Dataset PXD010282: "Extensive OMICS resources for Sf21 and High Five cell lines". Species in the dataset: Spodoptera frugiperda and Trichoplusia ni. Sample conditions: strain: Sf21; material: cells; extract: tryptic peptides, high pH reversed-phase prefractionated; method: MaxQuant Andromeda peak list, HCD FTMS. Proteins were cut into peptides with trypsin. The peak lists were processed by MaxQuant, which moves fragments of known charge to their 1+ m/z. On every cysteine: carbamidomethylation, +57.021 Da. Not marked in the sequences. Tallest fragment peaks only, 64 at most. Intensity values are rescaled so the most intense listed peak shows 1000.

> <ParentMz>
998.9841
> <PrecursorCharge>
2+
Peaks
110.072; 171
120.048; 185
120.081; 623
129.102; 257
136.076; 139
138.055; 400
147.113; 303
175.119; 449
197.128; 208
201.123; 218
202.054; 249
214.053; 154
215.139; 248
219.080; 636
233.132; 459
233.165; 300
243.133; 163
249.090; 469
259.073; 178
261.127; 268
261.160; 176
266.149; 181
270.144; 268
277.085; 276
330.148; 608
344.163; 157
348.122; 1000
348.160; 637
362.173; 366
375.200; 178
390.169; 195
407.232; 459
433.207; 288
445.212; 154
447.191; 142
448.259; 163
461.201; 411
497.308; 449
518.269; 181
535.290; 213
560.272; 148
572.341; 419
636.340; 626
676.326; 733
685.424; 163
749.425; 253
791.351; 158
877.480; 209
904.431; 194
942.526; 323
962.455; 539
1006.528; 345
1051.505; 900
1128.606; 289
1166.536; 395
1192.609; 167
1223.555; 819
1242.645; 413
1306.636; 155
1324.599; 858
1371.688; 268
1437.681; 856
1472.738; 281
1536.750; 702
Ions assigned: 175.119 is y1 +R, 375.200 is y3 +AE, 676.326 is y6 +ATE, 791.351 is y7 +D, 904.431 is y8 +I, 1051.505 is y9 +F, 1166.536 is y10 +N(deam), 1223.555 is y11 +G, 1324.599 is y12 +T, 1437.681 is y13 +L, 1536.750 is y14 +V, 219.080 is b2 +AM(ox), 348.122 is b3 +E, 461.201 is b4 +I, 560.272 is b5 +V, 390.169 is int. M(ox)EI, 433.207 is int. GN(deam)FI, 120.081 is F immonium
Ranked matches:
- AM(ox)EIVLTGN(deam)FIDATEAER: almost certain
PTMs: oxidation on M2 and deamidation on N9; Elemental formula: C85H137N21O32S; Explained intensity: 42%; Backbone bonds with an ion: 13 of 17; Precursor neutral mass: 1995.954 Da